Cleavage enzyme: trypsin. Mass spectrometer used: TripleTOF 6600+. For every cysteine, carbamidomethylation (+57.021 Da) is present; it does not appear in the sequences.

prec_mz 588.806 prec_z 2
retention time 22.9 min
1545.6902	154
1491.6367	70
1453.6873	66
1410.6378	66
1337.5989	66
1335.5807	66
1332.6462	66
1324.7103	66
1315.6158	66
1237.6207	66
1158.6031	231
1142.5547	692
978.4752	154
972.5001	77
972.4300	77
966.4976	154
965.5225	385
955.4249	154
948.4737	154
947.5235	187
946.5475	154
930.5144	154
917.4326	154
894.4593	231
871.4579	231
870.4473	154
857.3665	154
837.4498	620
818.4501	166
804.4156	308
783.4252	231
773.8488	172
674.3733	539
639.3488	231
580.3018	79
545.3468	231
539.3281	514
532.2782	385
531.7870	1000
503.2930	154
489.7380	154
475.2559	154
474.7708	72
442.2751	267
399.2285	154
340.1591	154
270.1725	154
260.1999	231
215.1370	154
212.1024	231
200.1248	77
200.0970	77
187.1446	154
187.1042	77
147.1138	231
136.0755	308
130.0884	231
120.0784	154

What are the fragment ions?
y(1)-NH3 130.0884
imm Y 136.0755
y(1) 147.1138
b(2) 212.1024
y(2) 260.1999
b(3) 340.1591
y(8)++ 531.7870
y(4) 545.3468
p-NH3++ 580.3018
y(6) 837.4498
b(7) 917.4326
y(7)-NH3 948.4737
y(7) 965.5225

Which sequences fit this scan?
1. NPQYEWVLK: 99%

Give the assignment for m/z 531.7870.
The signal at m/z 531.7870 corresponds to y(8)++, namely the last 8 residues (PQYEWVLK), charge 2+.

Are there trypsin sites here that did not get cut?
No site was missed.

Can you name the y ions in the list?
y1, y2, y4, y6, y7 and y8.